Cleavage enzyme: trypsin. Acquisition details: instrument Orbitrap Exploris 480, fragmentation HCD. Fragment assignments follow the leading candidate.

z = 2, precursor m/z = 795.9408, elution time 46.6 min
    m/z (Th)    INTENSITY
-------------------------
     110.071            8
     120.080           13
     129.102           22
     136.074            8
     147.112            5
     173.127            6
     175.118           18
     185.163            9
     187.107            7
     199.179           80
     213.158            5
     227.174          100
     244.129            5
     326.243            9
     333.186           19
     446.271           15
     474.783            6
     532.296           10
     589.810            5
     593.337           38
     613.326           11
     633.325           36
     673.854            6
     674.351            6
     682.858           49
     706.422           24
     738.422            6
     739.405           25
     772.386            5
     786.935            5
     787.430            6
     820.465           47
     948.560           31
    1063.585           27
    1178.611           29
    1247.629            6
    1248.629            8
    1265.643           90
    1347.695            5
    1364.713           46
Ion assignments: 120.080 -> imm F, 175.118 -> y1, 185.163 -> internal-LV-28, 187.107 -> internal-VS, 199.179 -> a2, 213.158 -> internal-LV, 227.174 -> b2, 244.129 -> internal-DK, 326.243 -> b3, 333.186 -> y3, 446.271 -> y4, 474.783 -> y8^2, 532.296 -> y9^2, 589.810 -> y10^2, 593.337 -> y5, 633.325 -> y11^2, 673.854 -> y12-18^2, 674.351 -> y12-17^2, 682.858 -> y12^2, 706.422 -> y6, 739.405 -> y13^2, 786.935 -> parent-18^2, 787.430 -> parent-17^2, 820.465 -> y7, 948.560 -> y8, 1063.585 -> y9, 1178.611 -> y10, 1247.629 -> y11-18, 1248.629 -> y11-18 iso1, 1265.643 -> y11, 1347.695 -> y12-17, 1364.713 -> y12
Match: LLVSDDKNIFLSAR
Confidence: 99%
Modifications: none; Formula: C71H119N19O22; Matched intensity: 92%; Bonds covered: 12 of 13; Neutral mass: 1589.867 Da; Specificity: one end was not made by the enzyme